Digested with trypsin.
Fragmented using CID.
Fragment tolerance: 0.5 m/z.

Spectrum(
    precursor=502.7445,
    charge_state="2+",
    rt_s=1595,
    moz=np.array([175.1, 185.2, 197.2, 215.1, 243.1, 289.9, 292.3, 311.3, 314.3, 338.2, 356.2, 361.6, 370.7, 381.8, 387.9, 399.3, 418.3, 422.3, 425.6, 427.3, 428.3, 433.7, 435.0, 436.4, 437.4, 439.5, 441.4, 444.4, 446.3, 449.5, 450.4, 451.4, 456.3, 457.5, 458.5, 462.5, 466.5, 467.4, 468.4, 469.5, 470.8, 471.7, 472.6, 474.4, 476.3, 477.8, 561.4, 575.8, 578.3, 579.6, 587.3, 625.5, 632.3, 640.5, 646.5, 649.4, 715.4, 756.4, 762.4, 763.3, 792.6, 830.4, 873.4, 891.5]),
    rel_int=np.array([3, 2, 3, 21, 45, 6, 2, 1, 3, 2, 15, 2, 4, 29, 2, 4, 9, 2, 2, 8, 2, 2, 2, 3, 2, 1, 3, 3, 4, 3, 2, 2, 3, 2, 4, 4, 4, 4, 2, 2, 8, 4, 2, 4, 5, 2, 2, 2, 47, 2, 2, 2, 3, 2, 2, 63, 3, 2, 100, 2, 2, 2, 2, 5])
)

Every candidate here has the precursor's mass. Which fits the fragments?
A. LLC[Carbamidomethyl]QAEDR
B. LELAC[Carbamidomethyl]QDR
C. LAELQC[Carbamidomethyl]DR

LELAC[Carbamidomethyl]QDR, candidate B.

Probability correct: 99%
Peak annotations:
- 175.1: y1
- 215.1: a2
- 243.1: b2
- 356.2: b3
- 381.8: y6(2+)
- 399.3: a4
- 418.3: y3
- 427.3: b4
- 428.3: b4 iso1
- 446.3: y7(2+)
- 578.3: y4
- 587.3: b5
- 632.3: y5-NH3
- 649.4: y5
- 715.4: b6
- 762.4: y6
- 763.3: y6 iso1
- 891.5: y7